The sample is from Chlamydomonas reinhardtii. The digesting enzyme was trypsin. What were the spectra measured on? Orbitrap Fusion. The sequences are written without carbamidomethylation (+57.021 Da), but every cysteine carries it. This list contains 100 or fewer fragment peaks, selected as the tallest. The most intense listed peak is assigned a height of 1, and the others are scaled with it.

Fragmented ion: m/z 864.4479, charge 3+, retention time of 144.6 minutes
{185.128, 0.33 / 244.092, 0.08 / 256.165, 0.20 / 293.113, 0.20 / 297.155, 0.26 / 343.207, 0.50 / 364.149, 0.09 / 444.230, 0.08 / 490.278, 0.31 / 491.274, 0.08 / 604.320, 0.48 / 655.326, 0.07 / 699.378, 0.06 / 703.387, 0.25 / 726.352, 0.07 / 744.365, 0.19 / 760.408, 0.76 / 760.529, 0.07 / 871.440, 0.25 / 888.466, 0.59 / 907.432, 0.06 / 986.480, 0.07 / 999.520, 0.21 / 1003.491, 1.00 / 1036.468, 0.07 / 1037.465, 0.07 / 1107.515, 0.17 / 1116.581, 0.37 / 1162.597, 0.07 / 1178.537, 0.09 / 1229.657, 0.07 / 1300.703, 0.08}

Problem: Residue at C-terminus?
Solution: Arginine, i.e. R.

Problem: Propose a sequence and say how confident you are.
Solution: ALAPAQFQTAYEALLDQGVNFPAR
Assignment confidence: 0.99

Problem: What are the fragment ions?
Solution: y3 at 343.207; y4 at 490.278; y5 at 604.320; y6 at 703.387; y7 at 760.408; y8 at 888.466; y9 at 1003.491; y10 at 1116.581; y11 at 1229.657; y12 at 1300.703; b2 at 185.128; b3 at 256.165; b7 at 699.378; b10 at 999.520; b11 at 1162.597; y8-NH3 at 871.440; y9-NH3 at 986.480; internal-DQ at 244.092; internal-YE at 293.113; internal-PAQ at 297.155; internal-AYE at 364.149

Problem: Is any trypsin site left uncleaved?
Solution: No missed cleavages.

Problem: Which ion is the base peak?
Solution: At m/z 1003.491: y9, corresponding to the last 9 residues (DQGVNFPAR), charge 1+.

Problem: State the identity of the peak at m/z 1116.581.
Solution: The annotation at m/z 1116.581 is y10, which stands for the last 10 residues (LDQGVNFPAR), charge 1+.